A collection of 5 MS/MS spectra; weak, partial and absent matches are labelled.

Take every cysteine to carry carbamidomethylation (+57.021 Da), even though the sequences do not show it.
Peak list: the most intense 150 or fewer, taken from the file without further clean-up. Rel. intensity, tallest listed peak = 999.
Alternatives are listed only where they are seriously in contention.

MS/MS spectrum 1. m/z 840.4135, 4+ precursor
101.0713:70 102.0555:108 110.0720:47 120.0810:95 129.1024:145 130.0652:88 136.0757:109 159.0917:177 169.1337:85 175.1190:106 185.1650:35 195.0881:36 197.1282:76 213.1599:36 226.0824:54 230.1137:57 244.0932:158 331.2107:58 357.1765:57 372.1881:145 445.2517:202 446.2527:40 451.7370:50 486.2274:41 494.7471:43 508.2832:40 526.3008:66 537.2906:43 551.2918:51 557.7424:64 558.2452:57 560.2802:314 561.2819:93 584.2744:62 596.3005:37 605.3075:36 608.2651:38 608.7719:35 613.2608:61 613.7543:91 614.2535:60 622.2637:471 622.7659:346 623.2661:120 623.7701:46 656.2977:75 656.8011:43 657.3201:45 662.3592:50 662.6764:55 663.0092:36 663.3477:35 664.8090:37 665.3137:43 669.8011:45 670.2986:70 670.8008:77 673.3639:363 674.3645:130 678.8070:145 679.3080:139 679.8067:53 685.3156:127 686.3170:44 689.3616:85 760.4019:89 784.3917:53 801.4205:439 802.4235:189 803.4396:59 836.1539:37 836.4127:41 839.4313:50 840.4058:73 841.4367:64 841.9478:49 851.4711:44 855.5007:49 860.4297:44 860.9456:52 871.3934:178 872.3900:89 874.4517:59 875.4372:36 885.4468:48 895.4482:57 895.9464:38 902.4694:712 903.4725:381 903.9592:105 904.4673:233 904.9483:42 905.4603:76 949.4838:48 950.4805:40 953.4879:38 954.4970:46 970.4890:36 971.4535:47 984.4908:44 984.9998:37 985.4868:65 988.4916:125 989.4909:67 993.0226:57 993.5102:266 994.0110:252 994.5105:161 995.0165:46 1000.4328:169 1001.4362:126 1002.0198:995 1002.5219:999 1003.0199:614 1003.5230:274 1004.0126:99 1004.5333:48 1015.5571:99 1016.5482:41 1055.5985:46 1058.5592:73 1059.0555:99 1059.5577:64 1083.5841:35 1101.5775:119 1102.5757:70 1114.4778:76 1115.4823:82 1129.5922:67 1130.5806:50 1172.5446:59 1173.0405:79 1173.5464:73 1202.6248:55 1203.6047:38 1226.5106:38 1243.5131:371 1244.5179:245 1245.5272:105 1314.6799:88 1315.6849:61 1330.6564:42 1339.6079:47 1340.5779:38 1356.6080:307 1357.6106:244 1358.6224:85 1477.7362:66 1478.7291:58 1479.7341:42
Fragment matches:
Q immonium	101.0713
E immonium	102.0555
b(2)-H2O++	120.0810
Y immonium	136.0757
W immonium	159.0917
int(PV-CO)	169.1337
int(PV)	197.1282
int(TQ)	230.1137
int(QD)	244.0932
int(NEL)	357.1765
b(3)+	372.1881
y(9)++	508.2832
b(9)++	557.7424
b(9)++ M+1	558.2452
b(5)+	584.2744
b(10)-H2O++	613.2608
b(10)-NH3++	613.7543
b(10)-NH3++ M+1	614.2535
b(10)++	622.2637
b(10)++ M+1	622.7659
b(10)++ M+2	623.2661
b(10)++ M+3	623.7701
a(6)+	657.3201
b(11)-H2O++	669.8011
b(11)-NH3++	670.2986
b(11)-NH3++ M+1	670.8008
y(6)+	673.3639
y(6)+ M+1	674.3645
b(11)++	678.8070
b(11)++ M+1	679.3080
b(11)++ M+2	679.8067
b(6)+	685.3156
b(6)+ M+1	686.3170
prec-NH3++++	836.1539
b(7)+	871.3934
b(7)+ M+1	872.3900
b(15)-H2O++	875.4372
y(16)-NH3++	895.4482
y(16)-NH3++ M+1	895.9464
y(16)++	903.9592
y(17)++	953.4879
y(18)-H2O++	993.0226
y(18)-NH3++	993.5102
y(18)-NH3++ M+1	994.0110
y(18)-NH3++ M+2	994.5105
y(18)-NH3++ M+3	995.0165
b(8)+	1000.4328
b(8)+ M+1	1001.4362
y(18)++	1002.0198
y(18)++ M+1	1002.5219
y(18)++ M+2	1003.0199
y(18)++ M+3	1003.5230
y(9)+	1015.5571
y(19)++	1058.5592
y(19)++ M+1	1059.0555
y(19)++ M+2	1059.5577
b(9)+	1114.4778
b(9)+ M+1	1115.4823
b(20)++	1172.5446
b(20)++ M+1	1173.0405
b(20)++ M+2	1173.5464
b(10)-NH3+	1226.5106
b(10)+	1243.5131
b(10)+ M+1	1244.5179
b(10)+ M+2	1245.5272
b(11)+	1356.6080
b(11)+ M+1	1357.6106
b(11)+ M+2	1358.6224
Proposed sequence: KQDPDTWENELPVSKYANN(deam)LTQLDNGVRI
Probability correct: 0.45
Also possible: KQDPDTWENELPVSKYAN(deam)NLTQLDNGVRI - 0.40
Source protein: Ubiquitin carboxyl-terminal hydrolase 13 (USP13, Q92995)

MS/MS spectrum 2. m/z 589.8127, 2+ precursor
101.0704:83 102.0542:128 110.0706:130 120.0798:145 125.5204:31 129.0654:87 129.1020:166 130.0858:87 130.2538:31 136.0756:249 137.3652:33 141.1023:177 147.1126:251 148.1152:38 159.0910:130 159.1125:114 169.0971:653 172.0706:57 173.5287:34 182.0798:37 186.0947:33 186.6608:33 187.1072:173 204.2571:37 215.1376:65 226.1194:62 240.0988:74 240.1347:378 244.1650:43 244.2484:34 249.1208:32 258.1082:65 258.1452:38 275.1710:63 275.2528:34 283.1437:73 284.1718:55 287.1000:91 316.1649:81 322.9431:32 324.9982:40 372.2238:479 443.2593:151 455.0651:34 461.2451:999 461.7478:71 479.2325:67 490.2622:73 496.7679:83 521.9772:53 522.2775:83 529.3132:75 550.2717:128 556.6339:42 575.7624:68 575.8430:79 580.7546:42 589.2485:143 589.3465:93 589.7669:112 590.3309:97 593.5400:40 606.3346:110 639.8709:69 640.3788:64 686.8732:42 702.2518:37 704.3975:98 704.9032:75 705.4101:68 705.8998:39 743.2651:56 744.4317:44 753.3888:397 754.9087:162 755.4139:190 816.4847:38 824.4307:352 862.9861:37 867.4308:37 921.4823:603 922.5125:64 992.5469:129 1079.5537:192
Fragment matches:
Q immonium	101.0704
F immonium	120.0798
y(1)-H2O+	129.1020
y(1)-NH3+	130.0858
Y immonium	136.0756
y(1)+	147.1126
y(1)+ M+1	148.1152
a(2)+	159.1125
b(2)-H2O+	169.0971
b(2)+	187.1072
int(PQ)	226.1194
b(3)-H2O+	240.1347
b(3)+	258.1452
y(2)+	275.1710
int(PAF)	316.1649
y(3)+	372.2238
y(4)+	443.2593
y(8)++	461.2451
y(8)++ M+1	461.7478
y(9)++	496.7679
y(6)+	753.3888
y(7)+	824.4307
y(8)+	921.4823
y(10)+	1079.5537
Proposed sequence: VSAPAFYAPQK
Probability correct: 0.99
Also possible: none close
Theoretical neutral mass: 1177.6132 Da
Intensity explained: 58%
Source protein: Zyxin (ZYX, Q15942)

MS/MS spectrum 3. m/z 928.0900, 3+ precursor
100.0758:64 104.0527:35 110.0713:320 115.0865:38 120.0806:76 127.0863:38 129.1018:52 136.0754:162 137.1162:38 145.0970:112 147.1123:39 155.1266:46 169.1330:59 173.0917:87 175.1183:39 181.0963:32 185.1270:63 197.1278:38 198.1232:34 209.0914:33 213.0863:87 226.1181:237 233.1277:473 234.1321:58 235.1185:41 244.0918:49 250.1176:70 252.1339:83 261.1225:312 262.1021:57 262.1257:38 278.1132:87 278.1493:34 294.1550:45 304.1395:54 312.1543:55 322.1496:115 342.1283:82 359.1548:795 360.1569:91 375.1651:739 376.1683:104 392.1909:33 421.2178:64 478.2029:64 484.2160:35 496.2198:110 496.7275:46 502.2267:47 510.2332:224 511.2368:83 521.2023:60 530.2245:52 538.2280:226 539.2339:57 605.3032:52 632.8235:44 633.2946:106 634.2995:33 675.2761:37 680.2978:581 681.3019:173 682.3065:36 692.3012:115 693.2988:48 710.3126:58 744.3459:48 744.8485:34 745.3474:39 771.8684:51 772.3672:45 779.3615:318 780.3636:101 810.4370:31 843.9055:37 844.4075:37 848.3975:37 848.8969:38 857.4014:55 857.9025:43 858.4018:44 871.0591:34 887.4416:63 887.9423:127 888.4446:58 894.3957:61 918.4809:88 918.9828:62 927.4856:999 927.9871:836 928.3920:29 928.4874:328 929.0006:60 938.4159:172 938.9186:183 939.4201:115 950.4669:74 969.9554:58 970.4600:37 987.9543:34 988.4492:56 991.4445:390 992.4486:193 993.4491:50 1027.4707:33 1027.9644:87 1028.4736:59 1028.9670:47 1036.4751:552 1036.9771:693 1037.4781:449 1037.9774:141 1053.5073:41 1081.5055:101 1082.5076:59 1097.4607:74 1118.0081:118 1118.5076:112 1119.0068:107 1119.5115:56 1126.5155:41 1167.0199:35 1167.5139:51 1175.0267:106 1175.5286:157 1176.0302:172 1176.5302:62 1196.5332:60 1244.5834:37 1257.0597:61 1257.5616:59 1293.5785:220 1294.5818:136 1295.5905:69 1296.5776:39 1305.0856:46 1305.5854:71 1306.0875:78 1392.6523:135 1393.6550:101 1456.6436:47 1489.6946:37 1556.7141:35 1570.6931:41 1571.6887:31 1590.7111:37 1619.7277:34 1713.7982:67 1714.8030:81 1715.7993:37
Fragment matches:
M immonium	104.0527
H immonium	110.0713
Y immonium	136.0754
a(2)+	145.0970
int(PV-CO)	169.1330
b(2)+	173.0917
int(PV)	197.1278
int(PQ-CO)	198.1232
int(PD)	213.0863
int(PQ)	226.1181
int(PY-CO)	233.1277
int(PY-CO) M+1	234.1321
int(HP)	235.1185
y(2)-H2O+	244.0918
int(YN-CO)	250.1176
b(3)-H2O+	252.1339
int(PY)	261.1225
y(2)+	262.1021
int(PY) M+1	262.1257
int(YN)	278.1132
int(PSH-H2O)	304.1395
int(PDV)	312.1543
int(PSH)	322.1496
y(3)-NH3+	342.1283
y(3)+	359.1548
y(3)+ M+1	360.1569
int(PYN)	375.1651
int(PYN) M+1	376.1683
int(VPSH)	421.2178
y(4)-H2O+	478.2029
b(5)-NH3+	530.2245
int(PYNY)	538.2280
int(PYNY) M+1	539.2339
int(PDVPSH)	633.2946
int(PDVPSH) M+1	634.2995
y(6)+	680.2978
y(6)+ M+1	681.3019
y(6)+ M+2	682.3065
b(6)-H2O+	692.3012
b(6)-H2O+ M+1	693.2988
b(6)+	710.3126
y(7)+	779.3615
y(7)+ M+1	780.3636
y(8)+	894.3957
y(17)++	938.4159
y(17)++ M+1	938.9186
y(17)++ M+2	939.4201
y(18)++	987.9543
y(18)++ M+1	988.4492
y(9)+	991.4445
y(9)+ M+1	992.4486
y(9)+ M+2	993.4491
y(19)-H2O++	1027.4707
y(19)-NH3++	1027.9644
y(19)-NH3++ M+1	1028.4736
y(19)-NH3++ M+2	1028.9670
y(19)++	1036.4751
y(19)++ M+1	1036.9771
y(19)++ M+2	1037.4781
y(19)++ M+3	1037.9774
y(20)++	1118.0081
y(20)++ M+1	1118.5076
y(20)++ M+2	1119.0068
y(20)++ M+3	1119.5115
y(21)++	1175.0267
y(21)++ M+1	1175.5286
y(21)++ M+2	1176.0302
y(21)++ M+3	1176.5302
y(23)-NH3++	1296.5776
y(23)++	1305.0856
y(23)++ M+1	1305.5854
y(23)++ M+2	1306.0875
Proposed sequence: ATPYNYPVPVRDDGNMPDVPSHPQD via the M+1 peak
Probability correct: 0.90
Also possible: none close
Theoretical neutral mass: 2780.2500 Da
Intensity explained: 63%
Source protein: NADH dehydrogenase [ubiquinone] 1 alpha subcomplex subunit 3 (NDUFA3, O95167)

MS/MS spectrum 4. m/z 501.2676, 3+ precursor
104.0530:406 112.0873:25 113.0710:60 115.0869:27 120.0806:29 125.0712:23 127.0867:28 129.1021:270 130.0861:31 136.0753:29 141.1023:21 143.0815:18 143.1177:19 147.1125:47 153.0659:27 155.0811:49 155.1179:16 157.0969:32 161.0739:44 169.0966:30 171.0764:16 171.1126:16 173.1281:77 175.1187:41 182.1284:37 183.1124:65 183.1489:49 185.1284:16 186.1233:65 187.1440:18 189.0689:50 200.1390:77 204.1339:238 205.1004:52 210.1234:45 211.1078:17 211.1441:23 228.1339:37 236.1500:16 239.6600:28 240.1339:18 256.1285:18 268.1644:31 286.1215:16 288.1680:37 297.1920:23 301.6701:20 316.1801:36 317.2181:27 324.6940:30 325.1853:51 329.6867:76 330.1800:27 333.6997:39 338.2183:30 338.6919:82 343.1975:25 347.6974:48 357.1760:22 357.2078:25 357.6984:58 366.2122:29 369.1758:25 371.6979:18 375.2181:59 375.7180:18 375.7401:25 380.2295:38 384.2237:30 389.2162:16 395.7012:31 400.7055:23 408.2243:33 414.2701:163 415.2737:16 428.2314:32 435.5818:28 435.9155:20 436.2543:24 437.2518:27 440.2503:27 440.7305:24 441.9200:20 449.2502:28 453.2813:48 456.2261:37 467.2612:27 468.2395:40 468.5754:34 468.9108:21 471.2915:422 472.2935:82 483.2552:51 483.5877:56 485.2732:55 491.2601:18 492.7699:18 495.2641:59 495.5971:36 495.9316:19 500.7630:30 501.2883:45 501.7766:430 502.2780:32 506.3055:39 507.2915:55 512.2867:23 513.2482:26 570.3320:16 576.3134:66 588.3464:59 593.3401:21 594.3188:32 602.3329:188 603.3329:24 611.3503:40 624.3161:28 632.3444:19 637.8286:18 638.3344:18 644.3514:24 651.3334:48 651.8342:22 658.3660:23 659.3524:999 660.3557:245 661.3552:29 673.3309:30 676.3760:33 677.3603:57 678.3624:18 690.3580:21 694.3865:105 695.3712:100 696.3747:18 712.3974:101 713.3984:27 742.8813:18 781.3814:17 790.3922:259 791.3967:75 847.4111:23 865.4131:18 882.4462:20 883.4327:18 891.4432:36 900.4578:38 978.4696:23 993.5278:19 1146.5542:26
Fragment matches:
M immonium	104.0530
int(GP-CO)	127.0867
y(1)-H2O+	129.1021
y(1)-NH3+	130.0861
int(PA-CO)	141.1023
int(LG-CO)	143.1177
y(1)+	147.1125
int(GP)	155.0811
int(MG-CO)	161.0739
int(PA)	169.0966
int(LG)	171.1126
int(PL-CO)	183.1489
y(2)-H2O+	186.1233
int(MG)	189.0689
a(2)+	200.1390
y(2)+	204.1339
b(2)-H2O+	210.1234
b(2)-NH3+	211.1078
int(PL)	211.1441
b(2)+	228.1339
y(5)++	236.1500
int(PAS)	256.1285
int(GPL)	268.1644
int(MGP)	286.1215
int(KPA)	297.1920
y(6)++	301.6701
y(3)+	317.2181
int(GPLG)	325.1853
y(7)++	330.1800
b(3)-H2O+	338.2183
b(7)-H2O++	347.6974
int(PAST)	357.1760
int(KPAS)	384.2237
y(8)++	395.7012
y(4)+	414.2701
y(4)+ M+1	415.2737
b(4)-NH3+	436.2543
b(4)+	453.2813
y(5)+	471.2915
y(5)+ M+1	472.2935
prec-H2O+++	495.2641
prec-H2O+++ M+1	495.5971
prec-H2O+++ M+2	495.9316
b(5)-H2O+	506.3055
b(5)-NH3+	507.2915
b(6)-H2O+	593.3401
b(6)-NH3+	594.3188
y(6)+	602.3329
y(6)+ M+1	603.3329
b(6)+	611.3503
y(13)++	637.8286
y(13)++ M+1	638.3344
y(7)+	659.3524
y(7)+ M+1	660.3557
y(7)+ M+2	661.3552
b(7)-H2O+	694.3865
b(7)-NH3+	695.3712
b(7)-NH3+ M+1	696.3747
b(7)+	712.3974
b(7)+ M+1	713.3984
y(8)+	790.3922
y(8)+ M+1	791.3967
b(9)-H2O+	882.4462
b(9)-NH3+	883.4327
y(9)+	891.4432
b(9)+	900.4578
y(10)+	978.4696
y(12)+	1146.5542
Proposed sequence: QVKPASTMGMGPLGK
Probability correct: 0.99
Also possible: none close
Theoretical neutral mass: 1500.7793 Da
Intensity explained: 64%
Source protein: Treacle protein (TCOF1, Q13428)

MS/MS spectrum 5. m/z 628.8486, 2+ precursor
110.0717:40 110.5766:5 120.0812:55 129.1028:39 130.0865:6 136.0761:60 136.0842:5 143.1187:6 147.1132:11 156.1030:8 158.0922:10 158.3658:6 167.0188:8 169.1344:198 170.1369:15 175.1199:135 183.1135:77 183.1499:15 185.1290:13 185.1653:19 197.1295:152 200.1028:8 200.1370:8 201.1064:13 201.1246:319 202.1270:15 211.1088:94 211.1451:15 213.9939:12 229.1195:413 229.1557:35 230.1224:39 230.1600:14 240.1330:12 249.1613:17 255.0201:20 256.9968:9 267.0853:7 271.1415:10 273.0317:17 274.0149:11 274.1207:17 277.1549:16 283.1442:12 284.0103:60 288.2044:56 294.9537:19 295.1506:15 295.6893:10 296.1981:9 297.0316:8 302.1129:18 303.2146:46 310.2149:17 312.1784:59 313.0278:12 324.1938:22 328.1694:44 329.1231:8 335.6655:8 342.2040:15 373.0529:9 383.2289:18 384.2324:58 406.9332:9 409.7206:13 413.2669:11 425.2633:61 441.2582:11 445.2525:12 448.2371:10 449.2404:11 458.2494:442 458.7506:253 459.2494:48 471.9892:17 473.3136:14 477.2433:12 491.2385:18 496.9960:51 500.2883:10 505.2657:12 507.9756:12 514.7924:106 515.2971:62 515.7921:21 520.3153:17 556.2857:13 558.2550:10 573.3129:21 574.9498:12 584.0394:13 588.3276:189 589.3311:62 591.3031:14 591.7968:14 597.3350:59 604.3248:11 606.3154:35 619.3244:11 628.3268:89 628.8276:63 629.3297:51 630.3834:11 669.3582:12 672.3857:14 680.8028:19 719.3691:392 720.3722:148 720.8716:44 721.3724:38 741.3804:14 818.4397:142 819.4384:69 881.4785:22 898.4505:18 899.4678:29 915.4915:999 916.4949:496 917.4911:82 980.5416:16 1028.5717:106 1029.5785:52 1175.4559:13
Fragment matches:
H immonium	110.0717
Y immonium	136.0761
y(1)-NH3+	158.0922
int(PV-CO)	169.1344
int(PV-CO) M+1	170.1369
y(1)+	175.1199
int(LP-CO)	183.1499
int(PV)	197.1295
a(2)+	201.1246
a(2)+ M+1	202.1270
b(2)-H2O+	211.1088
int(LP)	211.1451
b(2)+	229.1195
b(2)+ M+1	230.1224
int(YI-CO)	249.1613
int(YI)	277.1549
y(2)-NH3+	295.1506
int(VLP)	310.2149
y(2)+	312.1784
b(3)-H2O+	324.1938
int(PVM)	328.1694
b(3)+	342.2040
y(6)++	409.7206
y(3)+	425.2633
int(LPVM)	441.2582
y(7)++	458.2494
y(7)++ M+1	458.7506
y(7)++ M+2	459.2494
int(PVMY)	491.2385
y(8)++	514.7924
y(8)++ M+1	515.2971
b(5)-H2O+	520.3153
y(4)+	588.3276
y(4)+ M+1	589.3311
y(5)+	719.3691
y(5)+ M+1	720.3722
y(5)+ M+2	721.3724
int(PVMYIH)	741.3804
y(6)+	818.4397
y(6)+ M+1	819.4384
y(7)+	915.4915
y(7)+ M+1	916.4949
y(7)+ M+2	917.4911
y(8)+	1028.5717
y(8)+ M+1	1029.5785
Proposed sequence: EVLPVMYIHR
Probability correct: 0.99
Also possible: none close
Theoretical neutral mass: 1255.6747 Da
Intensity explained: 77%
Source protein: Smad nuclear-interacting protein 1 (SNIP1, Q8TAD8)

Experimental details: Sampled organism(s): Homo sapiens. Ions fragmented via HCD.